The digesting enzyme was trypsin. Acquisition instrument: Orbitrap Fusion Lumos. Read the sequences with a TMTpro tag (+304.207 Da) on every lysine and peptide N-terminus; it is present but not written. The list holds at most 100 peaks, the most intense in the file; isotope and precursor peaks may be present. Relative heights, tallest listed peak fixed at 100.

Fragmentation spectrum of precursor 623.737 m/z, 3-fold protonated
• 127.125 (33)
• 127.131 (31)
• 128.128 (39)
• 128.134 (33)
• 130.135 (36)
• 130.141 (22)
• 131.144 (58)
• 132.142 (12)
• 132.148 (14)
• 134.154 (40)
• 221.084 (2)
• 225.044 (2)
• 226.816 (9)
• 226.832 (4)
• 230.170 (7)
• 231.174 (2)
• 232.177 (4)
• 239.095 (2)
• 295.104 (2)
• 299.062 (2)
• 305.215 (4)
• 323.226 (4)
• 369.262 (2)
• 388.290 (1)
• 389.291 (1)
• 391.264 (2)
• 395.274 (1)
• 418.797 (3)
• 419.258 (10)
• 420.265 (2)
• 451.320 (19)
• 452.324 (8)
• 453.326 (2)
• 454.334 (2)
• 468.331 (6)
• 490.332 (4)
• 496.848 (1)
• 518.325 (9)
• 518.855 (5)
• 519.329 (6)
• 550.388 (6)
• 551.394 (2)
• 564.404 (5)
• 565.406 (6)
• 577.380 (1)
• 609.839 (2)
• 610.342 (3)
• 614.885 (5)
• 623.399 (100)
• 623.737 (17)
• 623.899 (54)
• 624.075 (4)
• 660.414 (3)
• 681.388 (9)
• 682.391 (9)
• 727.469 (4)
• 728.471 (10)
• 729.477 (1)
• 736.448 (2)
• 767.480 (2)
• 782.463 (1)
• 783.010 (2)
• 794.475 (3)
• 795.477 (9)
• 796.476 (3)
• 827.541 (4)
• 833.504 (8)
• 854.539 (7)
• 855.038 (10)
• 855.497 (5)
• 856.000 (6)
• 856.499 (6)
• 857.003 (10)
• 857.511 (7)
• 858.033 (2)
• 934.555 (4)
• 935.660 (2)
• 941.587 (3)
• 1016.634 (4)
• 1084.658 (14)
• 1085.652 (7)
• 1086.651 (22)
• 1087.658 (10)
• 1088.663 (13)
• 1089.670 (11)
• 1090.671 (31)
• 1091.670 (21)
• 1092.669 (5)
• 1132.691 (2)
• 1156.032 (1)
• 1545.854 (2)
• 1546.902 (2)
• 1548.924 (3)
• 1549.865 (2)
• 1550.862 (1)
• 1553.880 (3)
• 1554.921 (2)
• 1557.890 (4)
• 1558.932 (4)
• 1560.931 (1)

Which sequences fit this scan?
KVVTPADVK, 0.99

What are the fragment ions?
tag reporter: 127.125
tag reporter: 127.131
tag reporter: 128.128
tag reporter: 128.134
tag reporter: 130.135
tag reporter: 130.141
tag reporter: 131.144
tag reporter: 132.142
tag reporter: 132.148
tag reporter: 134.154
whole tag: 305.215
b1++: 369.262
b2++: 418.797
y1: 451.320
y1 iso1: 452.324
y1 iso2: 453.326
b3++: 468.331
b4++: 518.855
y2: 550.388
y2 iso1: 551.394
prec+++: 623.737
prec+++ iso1: 624.075
b7++: 660.414
y4: 736.448
y5: 833.504
y6: 934.555
b3: 935.660
y8: 1132.691